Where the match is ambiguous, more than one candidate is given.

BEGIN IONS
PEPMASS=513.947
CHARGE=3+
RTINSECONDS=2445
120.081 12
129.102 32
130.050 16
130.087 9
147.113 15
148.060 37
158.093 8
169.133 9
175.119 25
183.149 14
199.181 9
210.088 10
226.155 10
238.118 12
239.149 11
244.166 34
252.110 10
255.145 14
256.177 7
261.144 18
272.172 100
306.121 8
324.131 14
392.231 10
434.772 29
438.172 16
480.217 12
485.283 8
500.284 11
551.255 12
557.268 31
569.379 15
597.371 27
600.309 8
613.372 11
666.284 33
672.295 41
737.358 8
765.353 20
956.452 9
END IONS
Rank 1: DGVREDVRIVEPR
Assignment confidence: 0.99
Formula: C64H110N22O22 | Monoisotopic mass: 1538.8165 Da | Matched intensity: 37% | Backbone bonds with an ion: 6 of 12 | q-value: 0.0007 | Measured neutral mass: 1538.819 Da | Order not shown by the fragments: D1-E5, V7-R8, V10-E11
Ions assigned:
175.119  y1
272.172  y2
500.284  y4
613.372  y5
434.772  y7^2
557.268  b5
672.295  b6
158.093  y1-17
255.145  y2-17

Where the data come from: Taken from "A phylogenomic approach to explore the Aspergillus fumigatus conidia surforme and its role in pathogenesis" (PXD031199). Conditions of this sample: material: conidial surface peptides (trypsin shaving); medium: potato dextrose agar. The protease here was trypsin. Measured on Q Exactive HF.